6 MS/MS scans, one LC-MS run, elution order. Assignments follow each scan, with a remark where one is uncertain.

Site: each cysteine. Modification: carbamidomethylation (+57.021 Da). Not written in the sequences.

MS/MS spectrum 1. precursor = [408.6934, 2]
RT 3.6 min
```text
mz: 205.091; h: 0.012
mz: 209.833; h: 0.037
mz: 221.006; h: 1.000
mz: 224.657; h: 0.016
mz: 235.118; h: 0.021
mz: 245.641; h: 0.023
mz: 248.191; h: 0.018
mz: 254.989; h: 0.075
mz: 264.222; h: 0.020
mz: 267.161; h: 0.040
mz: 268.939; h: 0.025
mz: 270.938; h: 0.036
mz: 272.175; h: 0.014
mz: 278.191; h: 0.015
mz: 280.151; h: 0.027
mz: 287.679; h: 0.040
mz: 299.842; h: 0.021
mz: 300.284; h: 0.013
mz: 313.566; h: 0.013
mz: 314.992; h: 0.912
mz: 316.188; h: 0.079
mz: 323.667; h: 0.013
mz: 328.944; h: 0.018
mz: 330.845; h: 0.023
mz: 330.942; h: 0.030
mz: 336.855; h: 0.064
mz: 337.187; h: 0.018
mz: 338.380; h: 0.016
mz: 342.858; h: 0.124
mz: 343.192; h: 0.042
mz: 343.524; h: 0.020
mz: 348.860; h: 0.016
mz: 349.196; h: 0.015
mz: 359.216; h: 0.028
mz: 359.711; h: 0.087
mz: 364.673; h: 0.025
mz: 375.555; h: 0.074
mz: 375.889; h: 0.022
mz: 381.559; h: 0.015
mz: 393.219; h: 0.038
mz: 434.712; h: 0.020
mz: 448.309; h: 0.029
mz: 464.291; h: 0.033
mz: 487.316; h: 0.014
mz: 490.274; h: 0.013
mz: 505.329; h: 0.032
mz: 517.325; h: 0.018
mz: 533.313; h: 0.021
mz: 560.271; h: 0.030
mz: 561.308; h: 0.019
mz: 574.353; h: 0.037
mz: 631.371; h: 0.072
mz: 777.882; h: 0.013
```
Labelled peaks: 224.657 = y4++, 264.222 = y2, 287.679 = y6-H3PO4++, 316.188 = y7-H3PO4++, 359.711 = p-H3PO4++, 448.309 = y4, 487.316 = y5-H2O, 505.329 = y5, 574.353 = y6-H3PO4, 631.371 = y7-H3PO4
Best candidate: SGS[Phospho]GPSLK[Label:2H(4)]
Est. probability: 45%
Also possible: something unlisted (55%)

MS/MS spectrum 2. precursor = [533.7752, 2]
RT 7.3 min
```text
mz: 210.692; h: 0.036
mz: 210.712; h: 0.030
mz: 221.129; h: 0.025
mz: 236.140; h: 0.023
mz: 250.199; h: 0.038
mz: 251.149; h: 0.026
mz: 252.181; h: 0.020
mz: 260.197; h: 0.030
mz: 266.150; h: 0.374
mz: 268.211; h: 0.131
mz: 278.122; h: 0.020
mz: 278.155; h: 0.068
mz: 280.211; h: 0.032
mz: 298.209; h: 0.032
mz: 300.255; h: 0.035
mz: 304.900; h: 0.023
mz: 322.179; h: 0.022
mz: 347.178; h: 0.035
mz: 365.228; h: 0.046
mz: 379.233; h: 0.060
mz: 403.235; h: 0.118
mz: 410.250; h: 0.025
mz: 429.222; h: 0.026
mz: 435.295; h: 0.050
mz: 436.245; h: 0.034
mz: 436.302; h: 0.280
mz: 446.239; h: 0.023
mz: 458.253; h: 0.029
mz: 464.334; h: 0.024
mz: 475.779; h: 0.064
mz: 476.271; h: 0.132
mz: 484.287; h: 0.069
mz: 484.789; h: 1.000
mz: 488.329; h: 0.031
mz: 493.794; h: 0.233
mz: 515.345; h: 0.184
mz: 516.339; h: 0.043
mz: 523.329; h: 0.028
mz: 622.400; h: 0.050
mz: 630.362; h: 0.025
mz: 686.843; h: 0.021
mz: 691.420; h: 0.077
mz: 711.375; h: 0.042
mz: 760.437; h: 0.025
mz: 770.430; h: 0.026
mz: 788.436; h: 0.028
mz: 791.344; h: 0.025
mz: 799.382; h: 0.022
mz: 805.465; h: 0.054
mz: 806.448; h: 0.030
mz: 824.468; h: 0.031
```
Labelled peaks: 251.149 = y2-NH3, 278.155 = b2, 322.179 = y3-NH3, 347.178 = b3-H3PO4, 410.250 = y4, 484.789 = p-H3PO4++, 523.329 = y5, 622.400 = y6, 630.362 = b6-H3PO4, 691.420 = y7-H3PO4, 788.436 = b8-H3PO4, 799.382 = b7, 806.448 = y8-H3PO4
Best candidate: R[Label:13C(6)]DS[Phospho]VLAASR[Label:13C(6)]
Est. probability: 99%

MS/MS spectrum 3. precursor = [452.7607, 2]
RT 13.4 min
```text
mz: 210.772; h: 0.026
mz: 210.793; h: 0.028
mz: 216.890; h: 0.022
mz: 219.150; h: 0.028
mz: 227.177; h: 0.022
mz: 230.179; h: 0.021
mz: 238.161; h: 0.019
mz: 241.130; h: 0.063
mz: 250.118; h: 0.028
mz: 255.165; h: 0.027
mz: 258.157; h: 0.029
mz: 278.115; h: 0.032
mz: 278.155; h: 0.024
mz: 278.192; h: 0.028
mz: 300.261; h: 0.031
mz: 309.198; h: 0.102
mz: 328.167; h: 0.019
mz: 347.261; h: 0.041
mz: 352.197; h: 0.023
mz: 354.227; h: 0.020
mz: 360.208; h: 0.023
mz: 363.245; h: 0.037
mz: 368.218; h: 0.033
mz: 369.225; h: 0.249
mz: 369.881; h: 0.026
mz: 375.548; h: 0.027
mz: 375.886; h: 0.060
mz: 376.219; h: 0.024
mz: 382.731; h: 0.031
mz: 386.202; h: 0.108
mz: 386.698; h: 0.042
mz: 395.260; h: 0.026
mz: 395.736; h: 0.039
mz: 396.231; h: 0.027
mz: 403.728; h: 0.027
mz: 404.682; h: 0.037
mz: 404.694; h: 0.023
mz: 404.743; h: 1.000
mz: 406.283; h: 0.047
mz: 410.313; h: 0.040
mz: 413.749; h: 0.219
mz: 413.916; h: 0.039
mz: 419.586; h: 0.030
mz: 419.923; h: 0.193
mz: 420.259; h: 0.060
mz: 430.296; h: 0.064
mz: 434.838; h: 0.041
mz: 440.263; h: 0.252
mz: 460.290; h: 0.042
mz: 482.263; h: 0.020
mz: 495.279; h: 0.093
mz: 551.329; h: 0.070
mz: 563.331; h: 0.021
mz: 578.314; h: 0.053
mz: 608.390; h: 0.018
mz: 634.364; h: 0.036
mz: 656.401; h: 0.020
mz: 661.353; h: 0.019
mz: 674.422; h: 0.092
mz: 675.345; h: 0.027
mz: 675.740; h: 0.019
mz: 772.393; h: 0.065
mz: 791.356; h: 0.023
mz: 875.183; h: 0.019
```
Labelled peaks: 230.179 = b2, 328.167 = b5++, 347.261 = y3, 386.698 = y6++, 430.296 = y4-H3PO4, 460.290 = b4-H3PO4, 656.401 = b6-H3PO4, 674.422 = y6-H3PO4, 675.345 = y5, 772.393 = y6
Best candidate: K[Label:2H(4)]PFT[Phospho]PVK[Label:2H(4)]
Est. probability: 90%

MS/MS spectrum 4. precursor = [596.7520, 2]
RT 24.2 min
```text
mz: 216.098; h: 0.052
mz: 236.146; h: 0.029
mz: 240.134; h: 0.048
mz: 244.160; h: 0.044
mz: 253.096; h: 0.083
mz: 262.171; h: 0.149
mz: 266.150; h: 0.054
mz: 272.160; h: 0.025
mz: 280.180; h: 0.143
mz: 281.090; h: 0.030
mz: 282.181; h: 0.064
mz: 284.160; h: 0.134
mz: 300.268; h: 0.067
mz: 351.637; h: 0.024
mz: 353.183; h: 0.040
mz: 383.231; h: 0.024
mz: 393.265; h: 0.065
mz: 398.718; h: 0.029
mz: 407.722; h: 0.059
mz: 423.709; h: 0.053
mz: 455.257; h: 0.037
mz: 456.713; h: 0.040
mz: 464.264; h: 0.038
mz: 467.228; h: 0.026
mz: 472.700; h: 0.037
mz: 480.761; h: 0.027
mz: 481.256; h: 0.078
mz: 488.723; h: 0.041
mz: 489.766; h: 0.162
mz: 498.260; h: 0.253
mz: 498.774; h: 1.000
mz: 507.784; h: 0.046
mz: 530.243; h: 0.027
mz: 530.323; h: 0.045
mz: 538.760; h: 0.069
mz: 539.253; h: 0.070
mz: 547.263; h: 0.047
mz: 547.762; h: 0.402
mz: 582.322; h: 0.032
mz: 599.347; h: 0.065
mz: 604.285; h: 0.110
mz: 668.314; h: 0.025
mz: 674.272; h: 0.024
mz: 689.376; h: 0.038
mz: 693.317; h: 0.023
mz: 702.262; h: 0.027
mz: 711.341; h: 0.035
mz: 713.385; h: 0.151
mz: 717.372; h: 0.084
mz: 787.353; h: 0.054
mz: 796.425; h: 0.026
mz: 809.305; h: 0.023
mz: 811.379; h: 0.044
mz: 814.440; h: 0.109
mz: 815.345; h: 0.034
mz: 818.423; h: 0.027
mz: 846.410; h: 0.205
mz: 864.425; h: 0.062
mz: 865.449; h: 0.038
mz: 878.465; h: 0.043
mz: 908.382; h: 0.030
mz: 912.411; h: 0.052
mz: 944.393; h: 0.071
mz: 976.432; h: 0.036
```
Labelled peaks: 253.096 = a2, 262.171 = y2-H2O, 280.180 = y2, 281.090 = b2, 284.160 = b3-H3PO4, 351.637 = b6-H3PO4++, 393.265 = y3, 407.722 = y7-H3PO4++, 456.713 = y7++, 464.264 = y8-H3PO4++, 472.700 = b8-H3PO4++, 530.323 = y4, 547.762 = p-H3PO4++, 599.347 = y5-H3PO4, 702.262 = b6-H3PO4, 713.385 = y6-H3PO4, 814.440 = y7-H3PO4, 815.345 = b7-H3PO4, 912.411 = y7, 944.393 = b8-H3PO4
Best candidate: S[Phospho]LTNS[Phospho]HLEK[Label:2H(4)]
Est. probability: 99%

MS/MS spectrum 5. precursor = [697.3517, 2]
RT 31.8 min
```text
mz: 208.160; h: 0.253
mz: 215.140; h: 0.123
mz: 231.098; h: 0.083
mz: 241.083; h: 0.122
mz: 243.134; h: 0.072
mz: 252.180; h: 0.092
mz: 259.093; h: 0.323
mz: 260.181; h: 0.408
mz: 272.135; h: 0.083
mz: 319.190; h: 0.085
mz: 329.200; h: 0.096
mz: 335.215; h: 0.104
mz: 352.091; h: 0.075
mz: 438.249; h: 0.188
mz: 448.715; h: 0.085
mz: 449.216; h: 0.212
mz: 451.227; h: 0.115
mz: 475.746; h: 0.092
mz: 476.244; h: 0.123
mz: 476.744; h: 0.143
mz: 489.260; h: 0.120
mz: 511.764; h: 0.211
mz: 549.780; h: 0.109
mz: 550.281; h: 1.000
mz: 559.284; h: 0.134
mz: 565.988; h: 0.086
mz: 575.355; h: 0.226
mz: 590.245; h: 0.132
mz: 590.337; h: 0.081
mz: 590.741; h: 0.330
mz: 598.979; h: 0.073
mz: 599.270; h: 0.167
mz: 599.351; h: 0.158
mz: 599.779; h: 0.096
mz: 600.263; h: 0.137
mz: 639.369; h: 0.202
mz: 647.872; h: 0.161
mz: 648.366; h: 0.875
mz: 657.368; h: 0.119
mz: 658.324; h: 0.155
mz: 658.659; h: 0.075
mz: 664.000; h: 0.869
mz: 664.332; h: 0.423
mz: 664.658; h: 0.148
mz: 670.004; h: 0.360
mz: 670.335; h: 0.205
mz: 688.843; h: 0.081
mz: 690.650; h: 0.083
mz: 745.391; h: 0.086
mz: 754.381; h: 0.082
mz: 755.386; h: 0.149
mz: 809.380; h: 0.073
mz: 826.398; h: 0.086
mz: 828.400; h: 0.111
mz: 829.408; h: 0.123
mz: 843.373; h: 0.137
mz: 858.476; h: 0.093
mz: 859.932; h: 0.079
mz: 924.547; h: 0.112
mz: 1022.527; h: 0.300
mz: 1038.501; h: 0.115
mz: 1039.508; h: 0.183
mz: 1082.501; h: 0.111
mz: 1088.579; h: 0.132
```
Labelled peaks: 208.160 = y2, 260.181 = b2, 319.190 = y3-H2O, 329.200 = b3-H3PO4, 352.091 = PS[Phospho]S internal, 438.249 = y4, 475.746 = y9-NH3++, 648.366 = p-H3PO4++, 688.843 = p-NH3++, 745.391 = b7-H3PO4, 843.373 = b7, 858.476 = b8-H3PO4, 1039.508 = b9-H2O, 1088.579 = b10-H3PO4
Best candidate: R[Label:13C(6)]PS[Phospho]SSEIITEGK[Label:2H(4)]
Est. probability: 35%
Also possible: R[Label:13C(6)]PSSS[Phospho]EIITEGK[Label:2H(4)] (25%); R[Label:13C(6)]PSS[Phospho]SEIITEGK[Label:2H(4)] (15%); something unlisted (25%)
These differ only in where the modification sits.

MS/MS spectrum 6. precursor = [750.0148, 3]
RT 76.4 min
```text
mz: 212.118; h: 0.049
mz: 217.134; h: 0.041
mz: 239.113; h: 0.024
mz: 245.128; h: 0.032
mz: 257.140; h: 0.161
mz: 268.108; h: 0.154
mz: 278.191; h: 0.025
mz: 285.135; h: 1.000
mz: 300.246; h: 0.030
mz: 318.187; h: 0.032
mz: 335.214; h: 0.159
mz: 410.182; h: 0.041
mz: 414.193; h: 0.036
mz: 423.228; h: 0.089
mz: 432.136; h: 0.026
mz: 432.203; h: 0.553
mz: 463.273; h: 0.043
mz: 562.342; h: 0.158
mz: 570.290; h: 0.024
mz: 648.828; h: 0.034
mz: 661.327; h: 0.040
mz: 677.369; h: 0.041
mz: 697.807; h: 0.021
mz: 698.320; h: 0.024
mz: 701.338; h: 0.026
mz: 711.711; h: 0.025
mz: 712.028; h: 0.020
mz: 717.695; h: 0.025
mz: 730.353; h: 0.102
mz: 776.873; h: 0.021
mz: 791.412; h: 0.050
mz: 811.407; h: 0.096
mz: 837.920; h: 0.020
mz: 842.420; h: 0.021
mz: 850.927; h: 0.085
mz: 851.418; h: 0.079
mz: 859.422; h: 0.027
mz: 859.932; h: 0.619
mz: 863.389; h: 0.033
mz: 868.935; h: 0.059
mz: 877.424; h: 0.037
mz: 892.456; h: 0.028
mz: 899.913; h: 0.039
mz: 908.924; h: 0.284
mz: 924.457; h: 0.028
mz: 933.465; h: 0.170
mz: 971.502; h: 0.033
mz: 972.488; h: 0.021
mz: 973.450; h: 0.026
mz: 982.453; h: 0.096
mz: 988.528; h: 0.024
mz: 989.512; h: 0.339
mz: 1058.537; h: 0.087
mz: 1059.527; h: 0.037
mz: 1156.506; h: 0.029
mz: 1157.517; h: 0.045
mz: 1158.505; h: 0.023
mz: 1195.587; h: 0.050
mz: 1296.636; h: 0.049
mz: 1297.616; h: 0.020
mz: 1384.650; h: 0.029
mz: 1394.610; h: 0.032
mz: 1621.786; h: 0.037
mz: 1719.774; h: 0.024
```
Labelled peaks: 217.134 = FP-CO internal, 239.113 = TH internal, 245.128 = FP internal, 257.140 = a2, 285.135 = b2, 318.187 = y3-NH3, 335.214 = y3, 414.193 = b3-H2O, 432.203 = b3, 463.273 = y4, 562.342 = y5, 648.828 = y12-H3PO4++, 661.327 = PPLDTH internal, 677.369 = y6, 697.807 = y12++, 791.412 = y7, 811.407 = y15-H3PO4++, 859.932 = y16-H3PO4++, 892.456 = y8, 899.913 = y16-H2O++, 908.924 = y16++, 933.465 = y17-H3PO4++, 971.502 = y9-H2O, 972.488 = y9-NH3, 973.450 = y17-H2O++, 982.453 = y17++, 989.512 = y9, 1058.537 = y10-H3PO4, 1156.506 = y10, 1195.587 = y11-H3PO4, 1296.636 = y12-H3PO4, 1394.610 = y12, 1719.774 = y15
Best candidate: FHFPPLDTHS[Phospho]PTNDVQPGR[Label:13C(6)]
Est. probability: 99%

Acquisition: The material is from Homo sapiens. The sample: strain: Jurkat (CD22BBz CAR clone) co-incubated with NALM6; material: cells; time: 15 min co-incubation; extract: phosphopeptides (TiO2 and Fe-NTA enrichment); fraction: high pH fraction 5. Digestion was done with trypsin. Run on Q Exactive HF-X, fragmented with HCD.